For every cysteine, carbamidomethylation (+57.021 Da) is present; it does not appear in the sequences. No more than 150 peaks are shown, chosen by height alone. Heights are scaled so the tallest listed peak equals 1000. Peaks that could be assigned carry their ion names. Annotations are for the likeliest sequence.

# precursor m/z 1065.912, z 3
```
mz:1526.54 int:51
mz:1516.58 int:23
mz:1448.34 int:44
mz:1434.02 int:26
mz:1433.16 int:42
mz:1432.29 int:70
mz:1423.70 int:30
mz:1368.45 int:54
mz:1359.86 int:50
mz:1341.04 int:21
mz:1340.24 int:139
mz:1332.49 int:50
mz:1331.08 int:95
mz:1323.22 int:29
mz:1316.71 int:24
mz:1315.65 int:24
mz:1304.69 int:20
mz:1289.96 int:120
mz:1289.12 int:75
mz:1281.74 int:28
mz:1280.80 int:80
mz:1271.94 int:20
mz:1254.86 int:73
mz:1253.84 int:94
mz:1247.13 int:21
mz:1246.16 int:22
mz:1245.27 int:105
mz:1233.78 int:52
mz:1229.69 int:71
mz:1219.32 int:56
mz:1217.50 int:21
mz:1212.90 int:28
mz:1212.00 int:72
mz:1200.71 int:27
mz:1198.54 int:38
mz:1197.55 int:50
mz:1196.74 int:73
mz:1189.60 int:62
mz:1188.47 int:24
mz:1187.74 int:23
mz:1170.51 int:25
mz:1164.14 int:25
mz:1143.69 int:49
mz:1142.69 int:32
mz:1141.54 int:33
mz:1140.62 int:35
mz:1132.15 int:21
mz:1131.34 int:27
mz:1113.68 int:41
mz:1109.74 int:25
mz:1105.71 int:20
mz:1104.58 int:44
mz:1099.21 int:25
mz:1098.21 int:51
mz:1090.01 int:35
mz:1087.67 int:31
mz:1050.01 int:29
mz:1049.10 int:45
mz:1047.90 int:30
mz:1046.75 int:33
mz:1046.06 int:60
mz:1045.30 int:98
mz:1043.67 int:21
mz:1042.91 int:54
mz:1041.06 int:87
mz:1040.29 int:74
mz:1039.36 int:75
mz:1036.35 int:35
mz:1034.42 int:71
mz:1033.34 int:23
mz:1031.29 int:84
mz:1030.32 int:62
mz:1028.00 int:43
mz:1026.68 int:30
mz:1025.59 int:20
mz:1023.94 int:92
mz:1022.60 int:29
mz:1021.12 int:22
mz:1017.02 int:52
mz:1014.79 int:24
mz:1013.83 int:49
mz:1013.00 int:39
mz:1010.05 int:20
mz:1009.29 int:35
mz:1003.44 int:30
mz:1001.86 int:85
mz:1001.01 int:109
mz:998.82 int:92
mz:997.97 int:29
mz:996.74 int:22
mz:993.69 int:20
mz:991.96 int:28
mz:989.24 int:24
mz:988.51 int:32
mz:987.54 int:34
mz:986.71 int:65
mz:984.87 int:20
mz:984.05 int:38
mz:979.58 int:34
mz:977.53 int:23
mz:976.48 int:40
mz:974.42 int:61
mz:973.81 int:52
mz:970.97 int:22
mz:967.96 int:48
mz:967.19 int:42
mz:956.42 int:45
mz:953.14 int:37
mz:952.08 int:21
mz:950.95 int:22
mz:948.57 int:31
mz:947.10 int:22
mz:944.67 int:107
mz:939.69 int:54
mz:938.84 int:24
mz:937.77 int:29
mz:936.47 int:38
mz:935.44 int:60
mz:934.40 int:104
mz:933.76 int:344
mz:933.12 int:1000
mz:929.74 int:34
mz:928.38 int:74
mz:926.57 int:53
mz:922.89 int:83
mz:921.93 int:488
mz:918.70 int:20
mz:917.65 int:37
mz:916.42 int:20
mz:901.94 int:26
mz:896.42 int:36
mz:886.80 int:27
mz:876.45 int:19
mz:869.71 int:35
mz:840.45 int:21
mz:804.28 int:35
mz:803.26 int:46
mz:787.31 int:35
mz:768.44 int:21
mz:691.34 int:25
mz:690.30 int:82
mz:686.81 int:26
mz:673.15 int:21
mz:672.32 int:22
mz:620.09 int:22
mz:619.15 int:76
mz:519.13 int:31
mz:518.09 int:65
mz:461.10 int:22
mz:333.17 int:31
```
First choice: no reliable match
Precursor neutral mass: 3194.714 Da

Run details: Digestion was done with trypsin. The technique used to fragment the peptides was CID. Fragment m/z values are accurate only to about 0.5.